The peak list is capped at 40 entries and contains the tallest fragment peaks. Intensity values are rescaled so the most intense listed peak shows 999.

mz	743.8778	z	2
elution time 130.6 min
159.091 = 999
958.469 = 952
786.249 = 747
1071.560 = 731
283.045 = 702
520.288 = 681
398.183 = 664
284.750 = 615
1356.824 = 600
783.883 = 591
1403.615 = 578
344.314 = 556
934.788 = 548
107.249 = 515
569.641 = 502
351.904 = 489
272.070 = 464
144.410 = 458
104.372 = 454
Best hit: WTQLGAFYPFTR
Confidence in the match: 90%
Chemical formula: C73H99N17O17
Theoretical neutral mass: 1485.7405 Da
Matched intensity: 34%
Bond coverage: 3 of 11
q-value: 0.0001
Organism: Sparus aurata
Observed mass: 1485.741 Da
Residues whose order the peaks leave open: W1-Q3, G5-Y8, P9-R12
Assigned peaks: 159.091 imm(W), 398.183 b3-H2O+, 520.288 y4+, 958.469 y8+, 1071.560 y9+

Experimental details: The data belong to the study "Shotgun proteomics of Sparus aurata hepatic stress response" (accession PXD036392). Species of origin: Sparus aurata. Recorded for this sample: material: liver; trial: net handling; time: 45 days. The proteins had been digested by trypsin. Instrument used: Q Exactive.